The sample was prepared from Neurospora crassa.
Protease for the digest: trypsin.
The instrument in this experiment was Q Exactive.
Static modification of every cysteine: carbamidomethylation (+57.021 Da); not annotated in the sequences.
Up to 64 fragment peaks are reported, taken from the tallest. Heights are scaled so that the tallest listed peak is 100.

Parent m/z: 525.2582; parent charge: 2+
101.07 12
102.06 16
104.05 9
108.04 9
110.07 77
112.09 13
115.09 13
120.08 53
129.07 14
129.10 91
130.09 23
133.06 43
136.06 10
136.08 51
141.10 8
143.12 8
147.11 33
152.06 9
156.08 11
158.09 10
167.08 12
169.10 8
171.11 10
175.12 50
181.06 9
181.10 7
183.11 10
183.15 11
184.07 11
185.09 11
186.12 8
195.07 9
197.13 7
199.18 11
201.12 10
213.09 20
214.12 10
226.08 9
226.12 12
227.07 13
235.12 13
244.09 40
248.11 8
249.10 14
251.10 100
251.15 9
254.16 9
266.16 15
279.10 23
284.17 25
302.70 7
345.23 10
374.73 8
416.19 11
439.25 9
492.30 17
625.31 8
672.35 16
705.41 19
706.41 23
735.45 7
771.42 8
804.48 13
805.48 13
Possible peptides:
1. DYVSGMIHK (near certain, 99%)
Modifications: none
Molecular formula: C46H72N12O14S
Matched intensity: 40%
Backbone bonds with an ion: 4 of 8
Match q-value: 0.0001
Source protein: fumarate reductase (NADH) (NCU02580, Q7SHN7)
Location: 293-301
Precursor neutral mass: 1048.502 Da
Order not shown by the fragments: D1-Y2, S4-I7
Fragment ions:
y1: 147.11
y2: 284.17
y6: 672.35
y7: 771.42
b2: 279.10
y1-H2O: 129.10
y1-NH3: 130.09
y2-H2O: 266.16
a2: 251.10
M immonium: 104.05
H immonium: 110.07
Y immonium: 136.08